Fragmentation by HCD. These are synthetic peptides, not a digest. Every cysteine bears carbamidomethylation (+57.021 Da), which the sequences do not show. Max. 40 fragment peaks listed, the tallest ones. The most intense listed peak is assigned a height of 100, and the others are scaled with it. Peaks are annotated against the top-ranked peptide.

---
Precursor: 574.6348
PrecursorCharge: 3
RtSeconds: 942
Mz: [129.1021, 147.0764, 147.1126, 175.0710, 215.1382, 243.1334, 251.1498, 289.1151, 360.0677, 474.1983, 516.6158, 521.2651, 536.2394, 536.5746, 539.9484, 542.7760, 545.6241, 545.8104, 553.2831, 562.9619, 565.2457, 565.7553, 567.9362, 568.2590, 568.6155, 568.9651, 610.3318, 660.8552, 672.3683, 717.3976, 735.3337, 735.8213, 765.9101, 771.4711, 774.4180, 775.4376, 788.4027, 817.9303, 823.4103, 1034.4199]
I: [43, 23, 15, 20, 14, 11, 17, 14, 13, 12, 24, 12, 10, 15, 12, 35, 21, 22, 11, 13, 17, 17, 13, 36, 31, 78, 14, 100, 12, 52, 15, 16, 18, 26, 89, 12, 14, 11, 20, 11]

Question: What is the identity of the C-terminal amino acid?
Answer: It is lysine (K).

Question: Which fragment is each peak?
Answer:
y1 +K 147.1126
y9++ 545.8104
y10++ +E 610.3318
y11++ +T 660.8552
y12++ +L 717.3976
y13++ +N 774.4180
y13+++ 516.6158
y14++ +S 817.9303
y14+++ 545.6241
b2 +SS 175.0710
b3 +N 289.1151
b14++ 788.4027
y1-H2O 129.1021
y13-NH3++ 765.9101
a2 147.0764
precursor-NH3+++ 568.9651
int LT 215.1382
int IH 251.1498

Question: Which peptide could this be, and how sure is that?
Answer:
* SSNLTEHRIIHTGEK (secure)